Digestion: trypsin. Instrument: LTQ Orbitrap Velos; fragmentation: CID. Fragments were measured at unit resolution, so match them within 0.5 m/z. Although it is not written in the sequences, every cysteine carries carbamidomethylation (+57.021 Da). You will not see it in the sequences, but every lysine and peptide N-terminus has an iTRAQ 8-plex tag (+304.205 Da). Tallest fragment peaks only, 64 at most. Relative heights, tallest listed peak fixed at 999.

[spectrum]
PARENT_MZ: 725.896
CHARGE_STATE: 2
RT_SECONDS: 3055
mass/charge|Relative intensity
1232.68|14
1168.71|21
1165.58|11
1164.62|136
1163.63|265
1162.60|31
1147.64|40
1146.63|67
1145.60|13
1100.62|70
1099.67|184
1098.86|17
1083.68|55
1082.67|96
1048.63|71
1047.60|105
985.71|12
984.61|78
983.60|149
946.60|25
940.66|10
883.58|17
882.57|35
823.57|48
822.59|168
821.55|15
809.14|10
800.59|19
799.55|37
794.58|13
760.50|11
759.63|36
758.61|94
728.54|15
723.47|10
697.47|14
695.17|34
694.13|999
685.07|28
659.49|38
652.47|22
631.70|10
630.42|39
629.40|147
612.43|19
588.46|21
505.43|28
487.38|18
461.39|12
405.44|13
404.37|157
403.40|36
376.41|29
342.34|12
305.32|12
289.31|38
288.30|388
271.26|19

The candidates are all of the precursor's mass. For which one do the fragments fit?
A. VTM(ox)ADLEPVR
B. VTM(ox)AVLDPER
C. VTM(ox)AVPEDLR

Answer: C

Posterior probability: 99%
Labelled peaks: y2+ = 288.30, y3+ = 403.40, y5+ = 629.40, y7+ = 799.55, y8+ = 946.60, y9+ = 1047.60, b1+ = 404.37, b2+ = 505.43, b3+ = 652.47, b5+ = 822.59, b7+ = 1048.63, b8+ = 1163.63, b8-NH3+ = 1146.63, a1+ = 376.41, b1+ 13C = 405.44, y5+ 13C = 630.42, y7+ 13C = 800.59, b5+ 13C = 823.57, b8-NH3+ 13C = 1147.64, b8+ 13C = 1164.62